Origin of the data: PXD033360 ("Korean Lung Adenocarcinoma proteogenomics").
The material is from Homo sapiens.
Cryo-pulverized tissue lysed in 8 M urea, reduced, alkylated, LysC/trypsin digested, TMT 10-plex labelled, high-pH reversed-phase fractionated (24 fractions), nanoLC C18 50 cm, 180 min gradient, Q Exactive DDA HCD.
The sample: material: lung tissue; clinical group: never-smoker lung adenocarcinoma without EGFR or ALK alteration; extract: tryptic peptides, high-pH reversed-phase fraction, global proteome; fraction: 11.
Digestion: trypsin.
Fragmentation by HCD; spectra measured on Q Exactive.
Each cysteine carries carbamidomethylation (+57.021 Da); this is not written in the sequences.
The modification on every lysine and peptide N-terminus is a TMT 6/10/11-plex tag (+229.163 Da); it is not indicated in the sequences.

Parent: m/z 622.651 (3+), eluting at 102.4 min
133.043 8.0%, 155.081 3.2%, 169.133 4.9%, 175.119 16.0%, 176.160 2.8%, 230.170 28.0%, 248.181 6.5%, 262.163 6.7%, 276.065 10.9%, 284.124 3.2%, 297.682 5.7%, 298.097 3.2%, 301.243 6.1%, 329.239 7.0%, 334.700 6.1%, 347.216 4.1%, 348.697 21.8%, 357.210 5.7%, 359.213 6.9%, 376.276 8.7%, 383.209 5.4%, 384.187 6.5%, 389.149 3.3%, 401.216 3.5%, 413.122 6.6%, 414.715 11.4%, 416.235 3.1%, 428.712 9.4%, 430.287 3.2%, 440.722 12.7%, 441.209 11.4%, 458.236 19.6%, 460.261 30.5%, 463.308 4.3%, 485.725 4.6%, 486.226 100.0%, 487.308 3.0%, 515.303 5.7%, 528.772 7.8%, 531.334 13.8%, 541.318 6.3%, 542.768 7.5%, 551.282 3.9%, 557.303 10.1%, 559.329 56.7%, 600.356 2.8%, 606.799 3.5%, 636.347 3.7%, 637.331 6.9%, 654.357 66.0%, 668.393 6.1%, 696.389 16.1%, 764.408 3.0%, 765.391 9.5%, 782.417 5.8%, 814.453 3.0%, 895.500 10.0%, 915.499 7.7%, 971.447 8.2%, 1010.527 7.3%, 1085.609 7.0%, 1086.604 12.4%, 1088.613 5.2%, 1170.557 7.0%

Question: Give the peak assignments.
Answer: 133.043 -> C(cam) immonium; 155.081 -> int. GP; 175.119 -> y1+; 230.170 -> intact tag; 276.065 -> int. CD; 284.124 -> int. GPE; 298.097 -> int. HC; 348.697 -> b4++; 359.213 -> b1+; 384.187 -> y3-NH3+; 389.149 -> int. CDL; 401.216 -> y3+; 413.122 -> int. HCD; 428.712 -> b5++; 441.209 -> y4-NH3+; 458.236 -> y4+; 460.261 -> b2+; 486.226 -> b6++; 531.334 -> a3+; 541.318 -> b3-H2O+; 542.768 -> b7++; 557.303 -> y5+; 559.329 -> b3+; 606.799 -> b8++; 636.347 -> y6-H2O+; 637.331 -> y6-NH3+; 654.357 -> y6+; 668.393 -> a4+; 696.389 -> b4+; 764.408 -> y7-H2O+; 765.391 -> y7-NH3+; 782.417 -> y7+; 895.500 -> y8+; 971.447 -> b6+; 1010.527 -> y9+; 1170.557 -> y10+

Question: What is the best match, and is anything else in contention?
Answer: ETVHCDLQPVGPER 0.99

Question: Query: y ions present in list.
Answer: y1, y3, y4, y5, y6, y7, y8, y9 and y10.

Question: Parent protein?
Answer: Endoglin (ENG, P17813), residues 26 to 39.

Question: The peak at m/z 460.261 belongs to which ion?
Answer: The peak at m/z 460.261 is the ion b2+, which here means the first 2 residues (ET), charge 1+.